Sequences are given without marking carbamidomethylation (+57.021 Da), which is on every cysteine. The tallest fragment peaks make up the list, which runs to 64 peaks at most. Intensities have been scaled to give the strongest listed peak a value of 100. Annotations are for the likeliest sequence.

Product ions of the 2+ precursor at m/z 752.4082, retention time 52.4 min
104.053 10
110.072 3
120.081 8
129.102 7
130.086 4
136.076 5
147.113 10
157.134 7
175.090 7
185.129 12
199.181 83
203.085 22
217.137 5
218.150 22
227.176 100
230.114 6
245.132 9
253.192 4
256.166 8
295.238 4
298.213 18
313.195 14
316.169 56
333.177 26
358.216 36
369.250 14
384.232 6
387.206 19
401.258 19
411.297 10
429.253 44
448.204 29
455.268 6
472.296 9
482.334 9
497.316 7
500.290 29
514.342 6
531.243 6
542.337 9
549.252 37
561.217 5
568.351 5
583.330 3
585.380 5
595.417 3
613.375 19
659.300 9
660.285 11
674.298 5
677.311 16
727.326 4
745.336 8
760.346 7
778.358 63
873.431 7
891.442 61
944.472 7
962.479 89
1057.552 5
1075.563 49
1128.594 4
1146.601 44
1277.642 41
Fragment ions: 147.113 is y1 | 218.150 is y2 | 333.177 is y3 | 448.204 is y4 | 549.252 is y5 | 677.311 is y6 | 778.358 is y7 | 891.442 is y8 | 962.479 is y9 | 1075.563 is y10 | 1146.601 is y11 | 1277.642 is y12 | 227.176 is b2 | 358.216 is b3 | 429.253 is b4 | 542.337 is b5 | 613.375 is b6 | 129.102 is y1-H2O | 130.086 is y1-NH3 | 531.243 is y5-H2O | 659.300 is y6-H2O | 660.285 is y6-NH3 | 760.346 is y7-H2O | 873.431 is y8-H2O | 944.472 is y9-H2O | 1057.552 is y10-H2O | 1128.594 is y11-H2O | 199.181 is a2 | 401.258 is a4 | 514.342 is a5 | 585.380 is a6 | 157.134 is internal AL-CO | 175.090 is internal MA-CO | 185.129 is internal AL | 203.085 is internal MA | 217.137 is internal LM-CO | 230.114 is internal TQ | 245.132 is internal LM | 256.166 is internal ALA | 298.213 is internal LAL | 316.169 is internal LMA | 369.250 is internal ALAL | 387.206 is internal MALA | 104.053 is imm M
Top hit: ILMALALTQTN[Deamidated]DAK (secure)
Elemental formula: C65H114N16O22S
Calculated mass: 1502.8014 Da
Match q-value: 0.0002
From protein: Asparaginase (ansA, Q0KAG0)
Taxon: Cupriavidus necator
Measured neutral mass: 1502.802 Da
Residues the ladder does not order: none

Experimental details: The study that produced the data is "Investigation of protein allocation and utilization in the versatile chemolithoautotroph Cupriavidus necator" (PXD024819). The sample under study is from Cupriavidus necator H16. Protease used: trypsin. Spectra were acquired by HCD fragmentation; the instrument was Q Exactive HF.